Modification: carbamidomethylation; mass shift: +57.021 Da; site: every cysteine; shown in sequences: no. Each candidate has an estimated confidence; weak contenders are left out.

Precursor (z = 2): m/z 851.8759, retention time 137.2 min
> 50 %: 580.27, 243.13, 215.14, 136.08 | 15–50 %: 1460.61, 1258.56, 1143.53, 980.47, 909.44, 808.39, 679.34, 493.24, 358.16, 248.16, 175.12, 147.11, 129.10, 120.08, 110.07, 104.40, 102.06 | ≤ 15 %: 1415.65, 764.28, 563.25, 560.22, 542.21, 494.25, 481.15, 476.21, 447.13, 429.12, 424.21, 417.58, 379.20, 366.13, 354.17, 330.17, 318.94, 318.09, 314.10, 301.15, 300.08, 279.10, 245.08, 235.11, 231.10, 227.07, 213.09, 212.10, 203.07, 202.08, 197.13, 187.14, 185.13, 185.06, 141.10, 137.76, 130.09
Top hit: IEDSDYATEVSNMTK
Posterior probability: 0.99
Modifications: none | Molecular formula: C70H111N17O30S | Calculated mass: 1701.7403 Da | Mass error: -1.8 ppm | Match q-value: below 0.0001 | Source protein: Flagellin (flaA, Q06064) | Position in protein: 350-364 | Species: Bordetella bronchiseptica | Stretches of unproven order: I1-E2
Peaks accounted for: y(1) +K 147.11 | y(2) +T 248.16 | y(3) +M 379.20 | y(4) +N 493.24 | y(5) +S 580.27 | y(6) +V 679.34 | y(7) +E 808.39 | y(8) +T 909.44 | y(9) +A 980.47 | y(10) +Y 1143.53 | y(11) +D 1258.56 | y(13) +DS 1460.61 | b(2) +IE 243.13 | b(3) +D 358.16 | b(5) +SD 560.22 | y(1)-H2O 129.10 | y(1)-NH3 130.09 | y(4)-NH3 476.21 | y(5)-NH3 563.25 | b(5)-H2O 542.21 | a(2) 215.14 | internal DS-H2O 185.06 | internal SN 202.08 | internal DS 203.07 | internal TE-H2O 213.09 | internal ED-H2O 227.07 | internal TE 231.10 | internal YA 235.11 | internal ED 245.08 | internal DY 279.10 | internal DSD-H2O 300.08 | internal DSD 318.09 | internal SDY 366.13 | internal EDSD 447.13 | imm. E 102.06 | imm. Y 136.08

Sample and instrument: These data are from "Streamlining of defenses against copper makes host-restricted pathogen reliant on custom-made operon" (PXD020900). The origin of the sample is Bordetella bronchiseptica. Recorded for this sample: material: cells; medium: Stainer-Scholte medium. Digested with trypsin. Tandem mass spectra were obtained on Q Exactive.